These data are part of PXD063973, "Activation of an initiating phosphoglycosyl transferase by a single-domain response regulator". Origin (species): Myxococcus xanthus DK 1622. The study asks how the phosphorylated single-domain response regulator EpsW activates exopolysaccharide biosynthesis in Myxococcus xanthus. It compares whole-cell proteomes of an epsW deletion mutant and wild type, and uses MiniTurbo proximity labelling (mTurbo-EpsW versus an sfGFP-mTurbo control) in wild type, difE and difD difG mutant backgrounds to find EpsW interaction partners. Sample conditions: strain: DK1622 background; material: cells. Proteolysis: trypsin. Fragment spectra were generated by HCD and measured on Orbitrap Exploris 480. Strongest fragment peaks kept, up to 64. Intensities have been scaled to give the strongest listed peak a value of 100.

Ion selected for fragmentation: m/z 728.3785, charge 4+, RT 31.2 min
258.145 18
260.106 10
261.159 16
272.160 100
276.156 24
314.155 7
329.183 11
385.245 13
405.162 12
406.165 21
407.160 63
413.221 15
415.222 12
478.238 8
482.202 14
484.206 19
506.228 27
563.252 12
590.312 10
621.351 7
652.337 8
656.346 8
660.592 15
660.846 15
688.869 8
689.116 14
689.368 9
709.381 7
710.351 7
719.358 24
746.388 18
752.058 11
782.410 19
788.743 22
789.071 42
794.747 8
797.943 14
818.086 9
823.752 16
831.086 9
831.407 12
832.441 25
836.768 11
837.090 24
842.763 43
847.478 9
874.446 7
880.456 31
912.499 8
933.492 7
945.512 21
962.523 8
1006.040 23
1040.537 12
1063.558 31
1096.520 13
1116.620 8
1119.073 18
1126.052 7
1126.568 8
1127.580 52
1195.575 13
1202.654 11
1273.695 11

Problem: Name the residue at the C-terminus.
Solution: Lysine, written K.

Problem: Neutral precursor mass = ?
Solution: Take the m/z, subtract 1.00728, multiply what remains by 4, and you get 2909.485 Da.

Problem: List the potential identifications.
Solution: SALLGSQQDSTEVHALAGSLLLEAKDEK
Estimated probability: 0.99

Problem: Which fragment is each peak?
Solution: {"y2-H2O": 258.145, "b3": 272.160, "y2": 276.156, "internal-EAK": 329.183, "b4": 385.245, "y5": 590.312, "y25++++": 660.592, "y25++++ 13C": 660.846, "y26++++": 688.869, "y26++++ 13C": 689.116, "y26++++ 13C2": 689.368, "y6": 719.358, "y21+++": 752.058, "y22+++": 794.747, "y15++": 797.943, "y23+++": 823.752, "y7": 832.441, "y24+++": 842.763, "y16++": 847.478, "y25+++": 880.456, "y18++": 962.523, "y19++": 1006.040, "y20++": 1063.558, "y21-NH3++": 1119.073, "y21++": 1127.580, "y11": 1202.654, "y12": 1273.695}